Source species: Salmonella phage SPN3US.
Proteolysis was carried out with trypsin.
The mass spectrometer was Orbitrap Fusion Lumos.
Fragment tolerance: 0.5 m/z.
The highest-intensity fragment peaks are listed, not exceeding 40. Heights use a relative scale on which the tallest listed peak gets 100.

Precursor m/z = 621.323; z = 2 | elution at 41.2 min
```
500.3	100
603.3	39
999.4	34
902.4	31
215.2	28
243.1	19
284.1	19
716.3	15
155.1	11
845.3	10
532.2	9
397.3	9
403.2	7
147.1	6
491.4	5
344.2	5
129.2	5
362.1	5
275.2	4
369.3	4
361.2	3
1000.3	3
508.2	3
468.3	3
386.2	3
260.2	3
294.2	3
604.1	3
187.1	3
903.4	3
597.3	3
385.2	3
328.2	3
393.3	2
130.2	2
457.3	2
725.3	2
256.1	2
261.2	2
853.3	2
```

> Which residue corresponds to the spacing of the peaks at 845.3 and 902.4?
With a residue mass of 57.0, glycine (G) matches the gap of 57.1.

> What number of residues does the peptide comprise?
Residue count: 12.

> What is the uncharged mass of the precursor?
1240.631 Da, obtained as 2 × (m/z − 1.00728).

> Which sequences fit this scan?
LEPGELAEQGAK - 0.99

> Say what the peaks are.
129.2 is y1-18; 147.1 is y1; 215.2 is a2; 243.1 is b2; 275.2 is y3; 369.3 is a4; 385.2 is y4-18; 386.2 is y4-17; 397.3 is b4; 403.2 is y4; 500.3 is y10^2; 508.2 is b5-18; 532.2 is y5; 603.3 is y6; 604.1 is y6 iso1; 716.3 is y7; 845.3 is y8; 902.4 is y9; 903.4 is y9 iso1; 999.4 is y10; 1000.3 is y10 iso1